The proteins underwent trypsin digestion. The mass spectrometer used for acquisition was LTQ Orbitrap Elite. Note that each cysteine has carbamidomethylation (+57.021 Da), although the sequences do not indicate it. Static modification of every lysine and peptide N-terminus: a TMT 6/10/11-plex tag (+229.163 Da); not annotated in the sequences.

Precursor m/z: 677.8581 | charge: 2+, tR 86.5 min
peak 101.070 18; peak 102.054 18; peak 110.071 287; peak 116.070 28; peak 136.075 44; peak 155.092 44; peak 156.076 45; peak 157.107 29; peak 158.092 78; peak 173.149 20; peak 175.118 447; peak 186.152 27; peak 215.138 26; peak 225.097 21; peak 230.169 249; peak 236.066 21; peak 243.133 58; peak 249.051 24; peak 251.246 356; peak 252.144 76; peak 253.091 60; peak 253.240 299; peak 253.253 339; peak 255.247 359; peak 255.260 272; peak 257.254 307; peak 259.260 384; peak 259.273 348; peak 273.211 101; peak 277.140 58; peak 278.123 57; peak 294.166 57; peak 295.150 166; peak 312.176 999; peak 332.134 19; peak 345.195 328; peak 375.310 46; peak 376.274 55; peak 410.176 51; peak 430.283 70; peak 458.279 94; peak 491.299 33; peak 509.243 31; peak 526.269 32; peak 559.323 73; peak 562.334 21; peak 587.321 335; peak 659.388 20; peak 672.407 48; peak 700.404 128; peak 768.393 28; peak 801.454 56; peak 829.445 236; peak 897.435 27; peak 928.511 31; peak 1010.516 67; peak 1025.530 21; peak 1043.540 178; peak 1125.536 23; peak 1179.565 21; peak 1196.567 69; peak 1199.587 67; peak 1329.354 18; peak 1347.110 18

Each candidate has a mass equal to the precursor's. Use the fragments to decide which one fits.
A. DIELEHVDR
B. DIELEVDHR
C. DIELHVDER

Answer: B, DIELEVDHR. Matched b and y ions by option: 10 for A, 13 for B and 8 for C.

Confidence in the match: 0.99
Explained peaks:
- immonium E, 102.054
- immonium H, 110.071
- y1-H2O, 157.107
- y1-NH3, 158.092
- y1, 175.118
- internal-IE-CO, 215.138
- internal-DH-CO, 225.097
- whole tag, 230.169
- internal-IE, 243.133
- internal-DH, 253.091
- y2-H2O, 294.166
- y2-NH3, 295.150
- y2, 312.176
- b1, 345.195
- y3-NH3, 410.176
- a2, 430.283
- b2, 458.279
- y4-NH3, 509.243
- y4, 526.269
- a3, 559.323
- b3, 587.321
- a4, 672.407
- b4, 700.404
- y6, 768.393
- a5, 801.454
- b5, 829.445
- y7, 897.435
- b6, 928.511
- y8, 1010.516
- b7-H2O, 1025.530
- b7, 1043.540